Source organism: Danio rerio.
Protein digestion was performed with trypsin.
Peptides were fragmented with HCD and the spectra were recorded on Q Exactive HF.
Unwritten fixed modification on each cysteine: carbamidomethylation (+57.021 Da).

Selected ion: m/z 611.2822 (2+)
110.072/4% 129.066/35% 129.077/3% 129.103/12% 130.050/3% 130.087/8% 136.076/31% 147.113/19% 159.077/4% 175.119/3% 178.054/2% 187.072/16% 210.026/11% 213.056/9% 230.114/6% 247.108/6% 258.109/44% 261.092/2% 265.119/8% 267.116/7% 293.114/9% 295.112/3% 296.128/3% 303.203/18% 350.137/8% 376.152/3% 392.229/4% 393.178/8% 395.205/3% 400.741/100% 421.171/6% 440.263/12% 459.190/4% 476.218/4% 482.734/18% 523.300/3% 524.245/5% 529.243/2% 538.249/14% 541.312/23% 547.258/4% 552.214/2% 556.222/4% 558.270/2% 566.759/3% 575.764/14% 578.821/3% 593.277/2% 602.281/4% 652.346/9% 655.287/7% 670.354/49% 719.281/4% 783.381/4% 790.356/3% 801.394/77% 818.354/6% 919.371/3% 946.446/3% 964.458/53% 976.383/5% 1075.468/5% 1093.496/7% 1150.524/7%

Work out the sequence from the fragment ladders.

The precursor is at m/z 611.2822, its charge is 2+, and its neutral mass is 1220.550 Da.

y series, reading in from the C-terminus, initial value water plus a proton (19.018):
y1 147.113: +128.095 = K
y? 303.203: +156.090 = perhaps R, or G + V (order unknown)
y? 440.263: +137.060 = H
y? 541.312: +101.049 = T
y? 670.354: +129.042 = E
y? 801.394: +131.040 = M
y? 964.458: +163.064 = Y
y? 1093.496: +129.038 = E
y? 1150.524: +57.028 = G
MH+ minus the last y ion: 71.03 = A

b series, N-terminal end first, starting from the mass of a proton (1.007):
b? 129.066: +128.059 = perhaps Q, or A + G (order unknown)
b? 258.109: +129.043 = E
b? 421.171: +163.062 = Y
b? 552.214: +131.043 = M
b? 919.371: +367.157 = residues left unassigned
b? 976.383: +57.012 = G
Subtracting water and the last b ion from MH+: 227.16 = perhaps K + V (order unknown)

Between the cleavages of b 976.383 and y 147.113, by the precursor mass: 99.07 = V

Result: AGEYMETHGVK, 1220.550 Da (calculated).

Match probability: 0.99
Annotation: 110.07 imm. H | 129.07 b2 | 129.10 y1-H2O | 130.09 y1-NH3 | 136.08 imm. Y | 147.11 y1 | 159.08 internal-GE-CO | 187.07 internal-GE | 230.11 a3 | 258.11 b3 | 261.09 internal-ME | 265.12 internal-EY-CO | 267.12 internal-YM-CO | 293.11 internal-EY | 295.11 internal-YM | 303.20 y3 | 350.14 internal-GEY | 393.18 a4 | 395.21 internal-THGV | 421.17 b4 | 440.26 y4 | 482.73 y8++ | 523.30 y5-H2O | 538.25 y9-H2O++ | 541.31 y5 | 547.26 y9++ | 552.21 b5 | 566.76 y10-H2O++ | 575.76 y10++ | 602.28 precursor-H2O++ | 652.35 y6-H2O | 670.35 y6 | 783.38 y7-H2O | 801.39 y7 | 919.37 b8 | 946.45 y8-H2O | 964.46 y8 | 976.38 b9 | 1093.50 y9 | 1150.52 y10